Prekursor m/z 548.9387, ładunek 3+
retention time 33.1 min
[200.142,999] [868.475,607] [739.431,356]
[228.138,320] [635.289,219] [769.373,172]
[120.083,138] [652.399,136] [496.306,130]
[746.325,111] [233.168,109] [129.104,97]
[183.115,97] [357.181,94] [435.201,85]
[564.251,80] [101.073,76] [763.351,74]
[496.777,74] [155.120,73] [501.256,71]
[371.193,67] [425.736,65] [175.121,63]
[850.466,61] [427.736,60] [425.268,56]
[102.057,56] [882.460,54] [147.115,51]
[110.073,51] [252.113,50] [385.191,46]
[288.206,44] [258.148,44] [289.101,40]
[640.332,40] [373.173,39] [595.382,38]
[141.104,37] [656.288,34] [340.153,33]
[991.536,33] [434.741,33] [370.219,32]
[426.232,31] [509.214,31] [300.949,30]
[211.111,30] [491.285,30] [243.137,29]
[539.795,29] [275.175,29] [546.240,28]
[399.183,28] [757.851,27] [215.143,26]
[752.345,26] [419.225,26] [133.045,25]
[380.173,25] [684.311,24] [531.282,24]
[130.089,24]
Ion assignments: 147.12 y1+ +K; 275.18 y2+ +Q; 564.25 y4+ +EC(cam); 635.29 y5+ +A; 763.35 y6+ +Q; 640.33 b5+; 769.37 b6+ +E; 385.19 b6++; 882.46 b7+ +L; 129.10 y1-H2O+; 130.09 y1-NH3+; 258.15 y2-NH3+; 546.24 y4-H2O+; 746.33 y6-NH3+; 373.17 y6-H2O++; 684.31 y11-NH3++; 757.85 y12-NH3++; 752.35 b6-NH3+; 233.17 a2+; 380.17 int NHQ; 399.18 int FNH; 509.21 int NHQE; 101.07 immonium Q; 102.06 immonium E; 110.07 immonium H; 120.08 immonium F; 133.05 immonium C(cam)
Top hit: LFNHQELQAEC(cam)QK - 0.95
Modifications: carbamidomethylation on C11
Theoretical neutral mass: 1643.7726 Da
Precursor error: +13.2 ppm
Explained intensity: 30%
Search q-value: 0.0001
Taxon: Carnobacterium divergens
Observed mass: 1643.794 Da
Probably mixed in: NIESGVAHIR [z=2] - 175.12 y1+; 228.14 b2+; 288.21 y2+; 357.18 b3+; 425.27 y3+; 496.31 y4+; 652.40 y6+; 739.43 y7+; 868.48 y8+

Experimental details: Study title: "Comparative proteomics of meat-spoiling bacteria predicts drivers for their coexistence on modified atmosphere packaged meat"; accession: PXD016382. Cells lysed in 8 M urea by bead beating, reduced (DTT), alkylated (chloroacetamide), trypsin digested, desalted; nanoLC C18 50 min gradient on Q Exactive HF-X, DDA, HCD, positive mode, label-free quantification. Recorded for this sample: material: bacterial cells; medium: meat simulation medium; time: exponential growth phase. enzyme=trypsin. Note that the data were acquired on Q Exactive HF-X with HCD fragmentation.